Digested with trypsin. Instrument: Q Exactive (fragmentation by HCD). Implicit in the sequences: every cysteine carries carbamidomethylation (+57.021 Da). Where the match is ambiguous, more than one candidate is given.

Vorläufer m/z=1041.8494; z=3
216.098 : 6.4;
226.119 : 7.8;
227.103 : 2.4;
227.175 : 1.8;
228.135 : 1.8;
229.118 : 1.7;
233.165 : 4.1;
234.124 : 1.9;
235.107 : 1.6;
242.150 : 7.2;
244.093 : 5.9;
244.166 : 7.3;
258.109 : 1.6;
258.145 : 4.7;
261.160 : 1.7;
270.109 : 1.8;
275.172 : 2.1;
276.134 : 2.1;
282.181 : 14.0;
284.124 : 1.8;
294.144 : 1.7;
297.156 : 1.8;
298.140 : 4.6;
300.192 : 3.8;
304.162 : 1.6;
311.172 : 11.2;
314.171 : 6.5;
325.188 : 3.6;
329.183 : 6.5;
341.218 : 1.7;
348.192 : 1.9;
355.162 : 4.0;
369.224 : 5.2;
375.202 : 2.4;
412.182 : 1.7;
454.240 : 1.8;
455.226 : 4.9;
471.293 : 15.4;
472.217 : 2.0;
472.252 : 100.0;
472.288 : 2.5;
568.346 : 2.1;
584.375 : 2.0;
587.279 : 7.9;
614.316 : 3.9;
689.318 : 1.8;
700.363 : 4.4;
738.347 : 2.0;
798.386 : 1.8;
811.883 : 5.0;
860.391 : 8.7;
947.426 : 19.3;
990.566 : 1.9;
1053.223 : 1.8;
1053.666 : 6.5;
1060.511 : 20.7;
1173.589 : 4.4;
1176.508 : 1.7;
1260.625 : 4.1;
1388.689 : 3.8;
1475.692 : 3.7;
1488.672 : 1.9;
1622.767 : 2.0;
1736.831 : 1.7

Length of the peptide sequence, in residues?
The peptide has 27 residues.

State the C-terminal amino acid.
Arginine (R)

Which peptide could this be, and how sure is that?
VTVFQTNAHYAENFIQSIISCIDPAER
Estimated confidence: 99%
Next best: -

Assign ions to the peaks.
y4: 472.252
y9: 1060.511
y8: 947.426
b3-H2O: 282.181
int(IQS-H2O): 311.172
y7: 860.391
y5: 587.279
int(IQ): 242.150
int(IQS): 329.183
int(TN): 216.098
int(EN): 244.093
b14 2+: 811.883
y4-NH3: 455.226
int(PAE): 298.140
y10: 1173.589
y6: 700.363
y11: 1260.625
int(FI-CO): 233.165
y12: 1388.689
b3: 300.192
b13: 1475.692
y3: 375.202
int(FQ): 276.134
b13 2+: 738.347
b14: 1622.767
int(TVF): 348.192
int(II): 227.175
y4-H2O: 454.240
int(DPA): 284.124
y5 2+: 294.144
int(FI): 261.160
int(ID): 229.118
int(YA): 235.107
y2: 304.162

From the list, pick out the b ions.
b3, b13 and b14.

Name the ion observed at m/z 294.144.
The m/z 294.144 peak is y5 2+, meaning the last 5 residues (DPAER), charge 2+.

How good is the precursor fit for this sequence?
Calculated m/z 1041.8450 implies an error of +4.2 ppm.